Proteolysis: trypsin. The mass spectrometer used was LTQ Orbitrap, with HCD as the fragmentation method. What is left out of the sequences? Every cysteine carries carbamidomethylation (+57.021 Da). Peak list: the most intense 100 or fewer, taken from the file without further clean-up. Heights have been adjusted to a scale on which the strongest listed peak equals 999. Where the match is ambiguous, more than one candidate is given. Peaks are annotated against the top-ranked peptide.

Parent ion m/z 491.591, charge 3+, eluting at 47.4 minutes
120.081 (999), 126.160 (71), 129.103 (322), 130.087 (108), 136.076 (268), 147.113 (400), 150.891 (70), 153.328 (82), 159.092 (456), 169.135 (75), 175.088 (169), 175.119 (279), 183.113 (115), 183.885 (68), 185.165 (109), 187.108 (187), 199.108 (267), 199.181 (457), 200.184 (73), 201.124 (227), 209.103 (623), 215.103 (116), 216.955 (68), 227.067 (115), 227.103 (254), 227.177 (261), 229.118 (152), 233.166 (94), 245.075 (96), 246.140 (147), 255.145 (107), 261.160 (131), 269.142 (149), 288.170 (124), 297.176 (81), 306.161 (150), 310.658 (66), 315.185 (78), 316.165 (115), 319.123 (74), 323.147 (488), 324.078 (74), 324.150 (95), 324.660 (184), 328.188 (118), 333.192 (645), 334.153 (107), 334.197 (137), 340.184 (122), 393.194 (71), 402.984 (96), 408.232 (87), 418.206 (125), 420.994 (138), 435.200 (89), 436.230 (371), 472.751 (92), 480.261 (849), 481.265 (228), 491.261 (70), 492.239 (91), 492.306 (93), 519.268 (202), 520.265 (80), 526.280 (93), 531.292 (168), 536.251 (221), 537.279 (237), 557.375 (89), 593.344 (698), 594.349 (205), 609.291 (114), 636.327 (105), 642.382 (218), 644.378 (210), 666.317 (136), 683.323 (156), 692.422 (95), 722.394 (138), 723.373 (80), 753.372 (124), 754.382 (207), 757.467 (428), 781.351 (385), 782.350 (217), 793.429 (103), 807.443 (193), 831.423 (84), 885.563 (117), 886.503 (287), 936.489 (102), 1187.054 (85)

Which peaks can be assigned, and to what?
y1+ +K (147.113), y2+ +W (333.192), y3+ +F (480.261), y4+ +I (593.344), y4++ (297.176), y5+ +V (692.422), y6+ +D (807.443), y7+ +E (936.489), y8++ +T (519.268), b2+ +AH (209.103), b3+ +N (323.147), b4+ +L (436.230), b5+ +T (537.279), b5++ (269.142), b6+ +E (666.317), b7+ +D (781.351), y1-H2O+ (129.103), y1-NH3+ (130.087), y2-NH3+ (316.165), b6-H2O++ (324.660), a4+ (408.232), int(DV-CO) (187.108), int(DV) (215.103), int(ED-H2O) (227.067), int(IF-CO) (233.166), int(ED) (245.075), int(IF) (261.160), int(FW-CO) (306.161), int(DVI) (328.188), int(FW) (334.153), F immonium (120.081), W immonium (159.092), b3+ M+1 (324.150), y2+ M+1 (334.197), y3+ M+1 (481.265), y4+ M+1 (594.349), b7+ M+1 (782.350)

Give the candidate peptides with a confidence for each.
AHNLTEDVIFWK
Match confidence: firm, 99%
Other possibilities: none